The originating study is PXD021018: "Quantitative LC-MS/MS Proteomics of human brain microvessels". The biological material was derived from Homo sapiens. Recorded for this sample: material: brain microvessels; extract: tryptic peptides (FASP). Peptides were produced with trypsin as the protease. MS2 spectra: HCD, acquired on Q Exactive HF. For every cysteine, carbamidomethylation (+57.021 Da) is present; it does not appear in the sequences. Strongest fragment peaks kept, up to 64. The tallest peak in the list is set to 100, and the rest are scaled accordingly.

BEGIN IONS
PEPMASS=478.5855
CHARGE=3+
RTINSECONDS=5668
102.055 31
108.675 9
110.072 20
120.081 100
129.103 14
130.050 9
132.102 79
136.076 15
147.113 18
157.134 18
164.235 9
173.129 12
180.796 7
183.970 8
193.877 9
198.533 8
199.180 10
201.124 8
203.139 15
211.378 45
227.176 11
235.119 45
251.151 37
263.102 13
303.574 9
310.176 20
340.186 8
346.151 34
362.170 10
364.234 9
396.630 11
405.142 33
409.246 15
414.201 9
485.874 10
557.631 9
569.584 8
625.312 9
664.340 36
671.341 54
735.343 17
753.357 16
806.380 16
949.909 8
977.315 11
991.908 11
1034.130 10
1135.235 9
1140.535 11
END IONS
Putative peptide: LHLGNEVFDVYK, probability 0.99
Theoretical neutral mass: 1432.7351 Da
Error: -0.3 ppm
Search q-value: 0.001
Taxon: Homo sapiens
Neutral mass: 1432.735 Da
Cleavage: one end was not made by the enzyme
Marked peaks:
102.055,immonium E
110.072,immonium H
120.081,immonium F
129.103,y1-H2O
136.076,immonium Y
147.113,y1
251.151,b2
310.176,y2
362.170,int(VFD)
364.234,b3
409.246,y3
414.201,int(LGNE)
664.340,b6
671.341,y5